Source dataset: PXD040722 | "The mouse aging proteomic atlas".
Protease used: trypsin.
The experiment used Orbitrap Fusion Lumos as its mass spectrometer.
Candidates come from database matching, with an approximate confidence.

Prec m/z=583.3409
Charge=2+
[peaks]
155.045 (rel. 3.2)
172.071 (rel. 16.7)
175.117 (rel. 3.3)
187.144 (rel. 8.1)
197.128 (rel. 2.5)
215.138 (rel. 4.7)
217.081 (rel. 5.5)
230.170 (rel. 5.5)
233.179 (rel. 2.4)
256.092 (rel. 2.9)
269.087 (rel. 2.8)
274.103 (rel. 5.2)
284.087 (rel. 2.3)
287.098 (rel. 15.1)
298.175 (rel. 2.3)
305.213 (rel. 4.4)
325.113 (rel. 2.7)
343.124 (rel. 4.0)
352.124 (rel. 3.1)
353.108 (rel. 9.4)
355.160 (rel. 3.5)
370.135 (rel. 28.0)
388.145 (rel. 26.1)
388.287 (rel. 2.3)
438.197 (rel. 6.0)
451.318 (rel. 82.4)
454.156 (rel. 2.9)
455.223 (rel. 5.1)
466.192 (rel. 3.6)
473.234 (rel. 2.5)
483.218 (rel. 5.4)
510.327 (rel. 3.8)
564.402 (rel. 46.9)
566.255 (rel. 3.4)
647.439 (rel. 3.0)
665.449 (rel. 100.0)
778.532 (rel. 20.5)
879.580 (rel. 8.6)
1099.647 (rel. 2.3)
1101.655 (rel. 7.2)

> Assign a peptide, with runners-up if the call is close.
NGDTITIK[TMTpro] (high)

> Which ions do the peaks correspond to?
b2-NH3 155.05, b2 172.07, internal TI-CO 187.14, internal TI-H2O 197.13, internal TI 215.14, internal DT 217.08, internal GDT-H2O 256.09, b3-H2O 269.09, internal GDT 274.10, b3 287.10, cleaved tag 305.21, b4-H2O 370.14, b4 388.15, y1 451.32, b5-H2O 483.22, y2 564.40, y3-H2O 647.44, y3 665.45, y4 778.53, y5 879.58

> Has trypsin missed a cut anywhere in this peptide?
There are none.